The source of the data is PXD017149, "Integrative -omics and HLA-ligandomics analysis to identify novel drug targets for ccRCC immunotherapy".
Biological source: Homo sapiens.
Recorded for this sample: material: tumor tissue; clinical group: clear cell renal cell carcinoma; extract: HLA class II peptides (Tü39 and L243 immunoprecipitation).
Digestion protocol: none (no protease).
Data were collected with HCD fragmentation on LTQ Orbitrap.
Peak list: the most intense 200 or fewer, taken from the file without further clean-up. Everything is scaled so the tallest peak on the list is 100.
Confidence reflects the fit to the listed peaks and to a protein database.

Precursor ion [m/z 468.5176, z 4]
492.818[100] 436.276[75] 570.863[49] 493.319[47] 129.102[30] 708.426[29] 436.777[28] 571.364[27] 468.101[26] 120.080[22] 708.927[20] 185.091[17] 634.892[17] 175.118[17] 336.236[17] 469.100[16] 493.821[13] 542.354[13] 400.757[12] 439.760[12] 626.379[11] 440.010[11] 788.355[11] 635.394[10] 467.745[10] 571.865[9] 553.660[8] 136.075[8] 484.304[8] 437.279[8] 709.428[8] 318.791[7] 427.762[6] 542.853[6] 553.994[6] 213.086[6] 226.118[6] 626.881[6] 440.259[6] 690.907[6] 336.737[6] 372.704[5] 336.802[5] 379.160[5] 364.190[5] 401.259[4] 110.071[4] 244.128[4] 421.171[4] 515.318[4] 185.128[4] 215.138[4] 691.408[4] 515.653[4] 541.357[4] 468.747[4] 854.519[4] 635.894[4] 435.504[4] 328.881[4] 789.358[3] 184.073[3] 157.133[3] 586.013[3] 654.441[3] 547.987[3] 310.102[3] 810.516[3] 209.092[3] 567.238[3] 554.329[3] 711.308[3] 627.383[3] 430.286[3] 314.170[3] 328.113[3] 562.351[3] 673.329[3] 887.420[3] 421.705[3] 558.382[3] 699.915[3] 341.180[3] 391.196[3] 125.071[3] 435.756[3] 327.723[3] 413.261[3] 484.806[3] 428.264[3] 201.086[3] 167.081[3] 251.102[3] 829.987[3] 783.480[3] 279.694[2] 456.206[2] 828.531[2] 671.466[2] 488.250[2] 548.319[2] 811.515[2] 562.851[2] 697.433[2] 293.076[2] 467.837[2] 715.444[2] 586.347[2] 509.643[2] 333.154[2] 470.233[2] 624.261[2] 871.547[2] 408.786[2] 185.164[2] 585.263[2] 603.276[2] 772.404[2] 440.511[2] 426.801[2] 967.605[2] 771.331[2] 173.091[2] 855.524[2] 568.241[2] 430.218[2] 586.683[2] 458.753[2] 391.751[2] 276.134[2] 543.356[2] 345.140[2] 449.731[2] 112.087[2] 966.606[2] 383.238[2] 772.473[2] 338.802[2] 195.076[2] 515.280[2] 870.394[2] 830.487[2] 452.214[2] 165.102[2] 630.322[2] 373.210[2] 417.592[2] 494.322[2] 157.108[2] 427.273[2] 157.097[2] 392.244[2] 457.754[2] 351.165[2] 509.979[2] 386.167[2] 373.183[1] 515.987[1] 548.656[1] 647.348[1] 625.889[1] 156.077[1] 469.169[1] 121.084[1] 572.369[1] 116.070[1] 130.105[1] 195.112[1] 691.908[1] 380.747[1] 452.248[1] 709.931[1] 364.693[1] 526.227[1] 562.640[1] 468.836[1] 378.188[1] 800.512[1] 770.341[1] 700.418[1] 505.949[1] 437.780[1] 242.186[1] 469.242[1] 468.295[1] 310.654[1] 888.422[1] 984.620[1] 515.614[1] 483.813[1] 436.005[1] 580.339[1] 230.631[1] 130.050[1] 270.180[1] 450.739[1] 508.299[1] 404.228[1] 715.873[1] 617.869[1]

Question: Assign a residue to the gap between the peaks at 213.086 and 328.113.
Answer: A difference of 115.027 is observed; it matches aspartate (D), residue mass 115.027.

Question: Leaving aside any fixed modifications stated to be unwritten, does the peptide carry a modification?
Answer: None to report.

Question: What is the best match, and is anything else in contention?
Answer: DPDKFQGVIAELKVRR
Conf.: 0.99

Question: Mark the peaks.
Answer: 112.087 immonium R-NH3, 120.080 immonium F, 121.084 immonium F M+1, 129.102 internal GV-CO, 130.105 internal GV-CO M+1, 157.097 internal GV, 157.108 y1-H2O, 157.133 internal IA-CO, 173.091 internal AE-CO, 175.118 y1, 185.091 a2, 185.128 internal IA, 195.076 b2-H2O, 201.086 internal AE, 213.086 b2, 242.186 internal LK, 244.128 internal DK, 270.180 internal GVI, 276.134 internal FQ, 279.694 y4^2+, 310.102 b3-H2O, 314.170 internal IAE, 327.723 y5-NH3^2+, 328.113 b3, 328.881 y8^3+, 333.154 internal FQG, 336.236 y5^2+, 336.737 y5^2+ M+1, 341.180 internal PDK, 386.167 b7-NH3^2+, 391.196 internal DKF, 391.751 y6-H2O^2+, 392.244 y6-NH3^2+, 400.757 y6^2+, 401.259 y6^2+ M+1, 404.228 internal KFQ, 413.261 y3-NH3, 427.273 y7-H2O^2+, 427.762 y7-NH3^2+, 428.264 y7-NH3^2+ M+1, 430.286 y3, 436.276 y7^2+, 436.777 y7^2+ M+1, 437.279 y7^2+ M+2, 437.780 y7^2+ M+3, 439.760 y15^4+, 440.010 y15^4+ M+1, 440.259 y15^4+ M+2, 440.511 y15^4+ M+3, 456.206 b4, 483.813 y8-H2O^2+, 484.304 y8-NH3^2+, 484.806 y8-NH3^2+ M+1, 488.250 internal PDKF, 492.818 y8^2+, 493.319 y8^2+ M+1, 493.821 y8^2+ M+2, 494.322 y8^2+ M+3, 515.318 y13^3+, 515.653 y13^3+ M+1, 515.987 y13^3+ M+2, 541.357 y4-NH3, 542.354 y9^2+, 542.853 y9^2+ M+1, 543.356 y9^2+ M+2, 553.660 y14^3+, 553.994 y14^3+ M+1, 554.329 y14^3+ M+2, 558.382 y4, 562.351 y10-NH3^2+, 562.851 y10-NH3^2+ M+1, 570.863 y10^2+, 571.364 y10^2+ M+1, 571.865 y10^2+ M+2, 572.369 y10^2+ M+3, 585.263 b5-H2O, 586.013 y15^3+, 586.347 y15^3+ M+1, 586.683 y15^3+ M+2, 603.276 b5, 625.889 y11-H2O^2+, 626.379 y11-NH3^2+, 626.881 y11-NH3^2+ M+1, 627.383 y11-NH3^2+ M+2, 634.892 y11^2+, 635.394 y11^2+ M+1, 635.894 y11^2+ M+2, 654.441 y5-NH3, 671.466 y5, 673.329 internal PDKFQG, 699.915 y12-NH3^2+, 700.418 y12-NH3^2+ M+1, 708.426 y12^2+, 708.927 y12^2+ M+1, 709.428 y12^2+ M+2, 709.931 y12^2+ M+3, 770.341 b7-H2O, 771.331 b7-NH3, 772.473 y13^2+, 783.480 y6-NH3, 788.355 b7, 789.358 b7 M+1, 800.512 y6, 829.987 y14^2+, 830.487 y14^2+ M+1, 854.519 y7-NH3, 855.524 y7-NH3 M+1, 870.394 b8-NH3, 871.547 y7, 887.420 b8, 888.422 b8 M+1, 967.605 y8-NH3, 984.620 y8